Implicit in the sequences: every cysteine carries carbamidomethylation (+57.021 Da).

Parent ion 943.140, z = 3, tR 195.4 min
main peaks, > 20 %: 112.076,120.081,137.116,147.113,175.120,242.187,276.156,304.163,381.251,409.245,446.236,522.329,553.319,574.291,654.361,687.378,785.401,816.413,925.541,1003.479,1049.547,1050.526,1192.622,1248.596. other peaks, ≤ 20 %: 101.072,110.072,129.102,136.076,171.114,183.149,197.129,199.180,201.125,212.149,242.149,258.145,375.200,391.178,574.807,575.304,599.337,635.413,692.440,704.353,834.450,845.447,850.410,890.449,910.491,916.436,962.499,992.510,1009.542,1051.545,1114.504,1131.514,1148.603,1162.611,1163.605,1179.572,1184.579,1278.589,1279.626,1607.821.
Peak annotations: {"y1+": 175.120, "y2+": 304.163, "y3+": 375.200, "y4+": 446.236, "y5+": 574.291, "y6+": 687.378, "y7+": 834.450, "y8+": 962.499, "y9+": 1049.547, "y10+": 1162.611, "b10++": 575.304, "b5-H2O+": 553.319, "b6-H2O+": 654.361, "b7-H2O+": 785.401, "immonium Q": 101.072, "immonium F": 120.081, "y10+ isotope": 1163.605}
Interpretation: (+43.01)-KIQASTMAFKQMEQISQFLQAAER (prob. 90%)
Modifications: carbamylation on the N-terminus
Chemical formula: C122H199N35O38S2
Matched intensity: 34%
Cleavages seen: 11 of 23
Source protein: Transgelin-2 (TAGLN2, P37802)
Species: Homo sapiens
Neutral mass: 2826.398 Da

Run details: Species of origin: Homo sapiens. Recorded for this sample: material: prostate tissue, FFPE radical prostatectomy; method: Super-SILAC spike-in standard, Q Exactive; extract: whole cell protein extract, FASP digest, SAX fractionation. Cleaved with trypsin. The fragments were produced by HCD.